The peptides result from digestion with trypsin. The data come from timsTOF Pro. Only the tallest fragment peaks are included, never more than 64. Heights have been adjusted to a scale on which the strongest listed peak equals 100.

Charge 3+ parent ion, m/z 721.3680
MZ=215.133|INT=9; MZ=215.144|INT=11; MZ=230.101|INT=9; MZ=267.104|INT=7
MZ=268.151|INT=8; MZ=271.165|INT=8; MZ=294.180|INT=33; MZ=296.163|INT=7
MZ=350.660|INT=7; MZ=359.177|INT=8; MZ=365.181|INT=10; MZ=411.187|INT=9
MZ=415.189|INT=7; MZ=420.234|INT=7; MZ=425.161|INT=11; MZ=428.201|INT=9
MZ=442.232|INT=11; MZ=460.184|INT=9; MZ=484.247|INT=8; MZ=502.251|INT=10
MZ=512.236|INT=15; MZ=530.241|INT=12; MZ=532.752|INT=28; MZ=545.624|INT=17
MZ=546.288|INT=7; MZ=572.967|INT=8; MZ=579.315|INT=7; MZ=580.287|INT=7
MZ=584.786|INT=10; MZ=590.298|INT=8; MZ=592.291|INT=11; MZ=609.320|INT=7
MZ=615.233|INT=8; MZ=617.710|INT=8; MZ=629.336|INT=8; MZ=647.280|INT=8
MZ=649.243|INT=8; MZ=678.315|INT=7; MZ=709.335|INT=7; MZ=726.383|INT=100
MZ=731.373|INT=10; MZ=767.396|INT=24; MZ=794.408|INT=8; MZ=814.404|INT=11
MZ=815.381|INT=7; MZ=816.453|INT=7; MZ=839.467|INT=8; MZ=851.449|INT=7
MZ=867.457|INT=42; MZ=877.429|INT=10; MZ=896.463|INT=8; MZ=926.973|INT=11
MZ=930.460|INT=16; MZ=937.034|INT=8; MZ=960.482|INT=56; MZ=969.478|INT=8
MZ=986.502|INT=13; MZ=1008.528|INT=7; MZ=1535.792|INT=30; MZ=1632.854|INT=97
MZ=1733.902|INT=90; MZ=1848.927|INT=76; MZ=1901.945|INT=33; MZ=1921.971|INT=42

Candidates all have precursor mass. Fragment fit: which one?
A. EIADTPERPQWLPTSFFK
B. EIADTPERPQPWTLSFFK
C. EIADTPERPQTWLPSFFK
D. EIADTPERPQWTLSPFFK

A, that is, EIADTPERPQWLPTSFFK.

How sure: firm, 99%
Assigned peaks:
294.180 y2
296.163 b3-H2O
411.187 b4-H2O
420.234 y7(2+)
502.251 a5
512.236 b5-H2O
530.241 b5
629.336 y5
726.383 y6
767.396 b13(2+)
839.467 y7
867.457 y14(2+)
960.482 y16(2+)
1008.528 y8-NH3
1535.792 y12
1632.854 y13
1733.902 y14
1848.927 y15
1901.945 y16-H2O